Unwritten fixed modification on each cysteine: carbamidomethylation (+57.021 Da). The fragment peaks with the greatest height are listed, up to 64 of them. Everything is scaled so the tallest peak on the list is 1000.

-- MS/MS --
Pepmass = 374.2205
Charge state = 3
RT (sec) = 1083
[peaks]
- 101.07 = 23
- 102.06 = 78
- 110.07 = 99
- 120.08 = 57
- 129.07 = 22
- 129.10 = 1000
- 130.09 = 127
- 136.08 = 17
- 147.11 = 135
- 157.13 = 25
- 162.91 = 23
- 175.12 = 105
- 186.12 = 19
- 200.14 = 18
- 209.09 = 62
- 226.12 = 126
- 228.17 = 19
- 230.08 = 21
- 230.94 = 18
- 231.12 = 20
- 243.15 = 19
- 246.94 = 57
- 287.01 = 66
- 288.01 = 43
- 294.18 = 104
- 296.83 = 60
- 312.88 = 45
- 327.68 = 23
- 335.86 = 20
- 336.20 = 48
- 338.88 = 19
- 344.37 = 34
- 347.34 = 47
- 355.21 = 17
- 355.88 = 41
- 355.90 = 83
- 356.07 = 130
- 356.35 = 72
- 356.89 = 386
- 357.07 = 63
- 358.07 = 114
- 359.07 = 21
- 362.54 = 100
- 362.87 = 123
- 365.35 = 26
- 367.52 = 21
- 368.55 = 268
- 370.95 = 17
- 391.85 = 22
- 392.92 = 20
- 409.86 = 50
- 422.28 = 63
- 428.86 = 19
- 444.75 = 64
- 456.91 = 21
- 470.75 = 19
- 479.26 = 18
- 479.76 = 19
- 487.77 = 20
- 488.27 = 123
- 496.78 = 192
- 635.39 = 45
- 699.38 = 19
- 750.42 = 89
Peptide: KNKDNVKFK
Reliability: 0.99
Next best: none
Modified residues: none
Chemical formula: C50H85N15O14
Monoisotopic mass: 1119.6400 Da
Mass error: -0.3 ppm
Bonds covered: 7 of 8
Protein match: Large ribosomal subunit protein eL38 (RPL38, P63173)
Residues: 27-35
Identified fragments: 120.08 = imm F; 129.10 = y1-H2O; 130.09 = y1-NH3; 147.11 = y1; 186.12 = b3++; 226.12 = b2-NH3; 243.15 = b2; 294.18 = y2; 368.55 = precursor-NH3+++; 422.28 = y3; 479.26 = b8-NH3++; 487.77 = b8++; 488.27 = y8-NH3++; 496.78 = y8++; 635.39 = y5; 699.38 = b6; 750.42 = y6

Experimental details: Source species: Homo sapiens. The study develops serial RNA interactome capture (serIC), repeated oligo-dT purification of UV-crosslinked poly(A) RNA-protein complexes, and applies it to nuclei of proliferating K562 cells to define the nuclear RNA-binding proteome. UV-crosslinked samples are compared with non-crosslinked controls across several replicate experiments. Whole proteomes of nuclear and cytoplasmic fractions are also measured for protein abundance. Sample conditions: strain: K562; material: cytoplasmic fraction; extract: total protein; method: nanoLC-MS/MS Q Exactive Plus, data-dependent. Enzyme: trypsin. Fragmentation | HCD.